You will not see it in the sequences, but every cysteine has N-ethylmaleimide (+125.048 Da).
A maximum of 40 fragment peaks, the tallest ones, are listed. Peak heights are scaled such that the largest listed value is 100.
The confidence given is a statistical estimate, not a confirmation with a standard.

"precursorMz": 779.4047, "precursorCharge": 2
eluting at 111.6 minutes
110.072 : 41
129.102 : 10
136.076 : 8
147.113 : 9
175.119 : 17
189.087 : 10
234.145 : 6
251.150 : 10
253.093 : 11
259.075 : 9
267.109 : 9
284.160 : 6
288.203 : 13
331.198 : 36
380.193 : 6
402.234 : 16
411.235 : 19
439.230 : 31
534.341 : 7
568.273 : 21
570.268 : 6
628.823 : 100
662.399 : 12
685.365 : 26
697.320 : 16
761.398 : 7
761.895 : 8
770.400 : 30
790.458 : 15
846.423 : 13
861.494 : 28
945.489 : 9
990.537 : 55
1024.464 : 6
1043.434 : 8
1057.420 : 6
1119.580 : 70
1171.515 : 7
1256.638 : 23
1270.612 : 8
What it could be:
- STLHEEAQQFVLR (99%)
Modifications: none; Calculated monoisotopic mass: 1556.7947 Da; Mass error: +0.1 ppm; Backbone bonds with an ion: 10 of 12; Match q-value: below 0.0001; Observed mass: 1556.795 Da; Residues the ladder does not order: S1-T2, F10-V11
Fragment annotation:
110.072 : 41 "immonium H"
129.102 : 10 "?"
136.076 : 8 "?"
147.113 : 9 "?"
175.119 : 17 "y1"
189.087 : 10 "b2"
234.145 : 6 "?"
251.150 : 10 "internal LH"
253.093 : 11 "?"
259.075 : 9 "?"
267.109 : 9 "internal HE"
284.160 : 6 "b3-H2O"
288.203 : 13 "y2"
331.198 : 36 "?"
380.193 : 6 "internal LHE"
402.234 : 16 "?"
411.235 : 19 "a4"
439.230 : 31 "b4"
534.341 : 7 "y4"
568.273 : 21 "b5"
570.268 : 6 "?"
628.823 : 100 "y10++"
662.399 : 12 "y5"
685.365 : 26 "y11++"
697.320 : 16 "b6"
761.398 : 7 "?"
761.895 : 8 "?"
770.400 : 30 "prec-H2O++"
790.458 : 15 "y6"
846.423 : 13 "?"
861.494 : 28 "y7"
945.489 : 9 "?"
990.537 : 55 "y8"
1024.464 : 6 "b9"
1043.434 : 8 "?"
1057.420 : 6 "?"
1119.580 : 70 "y9"
1171.515 : 7 "?"
1256.638 : 23 "y10"
1270.612 : 8 "b11"
Probable second peptide in the scan: DHFGIEGDEGSTM[Oxidation]VEESVAPSK, 3+, precursor 779.68. Ions: 147.113 y1 | 234.145 y2 | 253.093 b2 | 331.198 y3 | 402.234 y4 | 570.268 b5 | 846.423 y8 | 945.489 y9 | 1057.420 b10

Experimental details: Organism: Drosophila melanogaster. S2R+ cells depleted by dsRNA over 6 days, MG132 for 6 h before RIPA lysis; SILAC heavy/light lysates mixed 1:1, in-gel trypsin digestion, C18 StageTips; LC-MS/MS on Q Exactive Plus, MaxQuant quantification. Experimental condition: strain: S2R+; material: cells; genotype: control knockdown (lacZ dsRNA). The sample was digested using trypsin. Setup: Q Exactive Plus, HCD.